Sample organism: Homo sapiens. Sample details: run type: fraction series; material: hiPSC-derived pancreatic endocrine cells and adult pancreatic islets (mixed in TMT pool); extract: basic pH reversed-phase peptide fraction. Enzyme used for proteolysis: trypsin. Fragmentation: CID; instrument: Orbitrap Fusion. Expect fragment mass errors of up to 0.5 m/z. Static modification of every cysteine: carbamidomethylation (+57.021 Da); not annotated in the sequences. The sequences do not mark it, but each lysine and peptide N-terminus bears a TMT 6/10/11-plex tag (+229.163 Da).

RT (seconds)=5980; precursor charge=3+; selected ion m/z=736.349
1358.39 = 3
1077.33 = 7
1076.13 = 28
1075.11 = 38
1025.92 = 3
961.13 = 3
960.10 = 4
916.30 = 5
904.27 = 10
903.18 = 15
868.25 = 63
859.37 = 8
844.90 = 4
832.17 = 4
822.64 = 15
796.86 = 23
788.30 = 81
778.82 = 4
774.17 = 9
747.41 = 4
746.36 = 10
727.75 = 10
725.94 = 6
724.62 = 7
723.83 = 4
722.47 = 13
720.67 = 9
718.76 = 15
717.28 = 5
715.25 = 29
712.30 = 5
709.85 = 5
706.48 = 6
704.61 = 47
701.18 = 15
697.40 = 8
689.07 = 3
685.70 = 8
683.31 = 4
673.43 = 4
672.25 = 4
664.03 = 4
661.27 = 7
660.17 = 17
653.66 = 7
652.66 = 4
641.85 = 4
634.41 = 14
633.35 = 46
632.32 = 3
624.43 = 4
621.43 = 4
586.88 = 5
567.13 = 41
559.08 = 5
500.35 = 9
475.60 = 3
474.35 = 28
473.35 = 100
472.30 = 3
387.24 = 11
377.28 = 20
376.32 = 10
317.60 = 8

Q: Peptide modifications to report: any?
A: Yes, record oxidation on M1.

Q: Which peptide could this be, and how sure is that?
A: M(+15.99)PGEGWGDPCELCPK (very high, 99%)

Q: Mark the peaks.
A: 376.32 y1, 473.35 y2, 633.35 y3, 746.36 y4, 567.13 y7²⁺, 624.43 y8²⁺, 774.17 y11²⁺, 377.28 b1, 660.17 b4, 717.28 b5, 903.18 b6, 586.88 b9²⁺, 788.30 b12²⁺, 868.25 b13²⁺, 722.47 b11-H2O²⁺, 778.82 b12-H2O²⁺, 632.32 a4, 634.41 y3 isotope, 661.27 b4 isotope, 747.41 y4 isotope, 904.27 b6 isotope

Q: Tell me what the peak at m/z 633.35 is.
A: m/z 633.35 is due to y3, that is, the last 3 residues (CPK), charge 1+.